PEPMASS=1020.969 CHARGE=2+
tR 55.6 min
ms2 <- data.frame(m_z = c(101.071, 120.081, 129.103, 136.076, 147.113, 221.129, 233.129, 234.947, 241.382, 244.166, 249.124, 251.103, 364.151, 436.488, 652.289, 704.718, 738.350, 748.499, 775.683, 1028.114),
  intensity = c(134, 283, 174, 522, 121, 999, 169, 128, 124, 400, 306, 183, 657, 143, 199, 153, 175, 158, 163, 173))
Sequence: TFDYSPYSQYVGM[Oxidation]EIPK, fairly confident
Elemental formula: C94H133N19O30S
Monoisotopic mass: 2039.9186 Da
Bond coverage: 4 of 16
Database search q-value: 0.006
Source protein: Alpha-2-macroglobulin domain-containing protein (TPE_2584, S6A540)
Order not shown by the fragments: T1-F2, Y4-I15
Ions assigned: 101.071 -> Imm-Q | 120.081 -> Imm-F | 129.103 -> y(1)-18 | 136.076 -> Imm-Y | 147.113 -> y(1) | 221.129 -> a(2) | 244.166 -> y(2) | 249.124 -> b(2) | 251.103 -> internal YS | 364.151 -> b(3) | 738.350 -> internal PYSQYV

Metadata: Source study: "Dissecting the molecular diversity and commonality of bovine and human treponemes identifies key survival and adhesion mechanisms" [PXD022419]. The sample: organism: Treponema pedis; material: cell pellet. Protease for the digest: trypsin. Acquisition instrument: Q Exactive.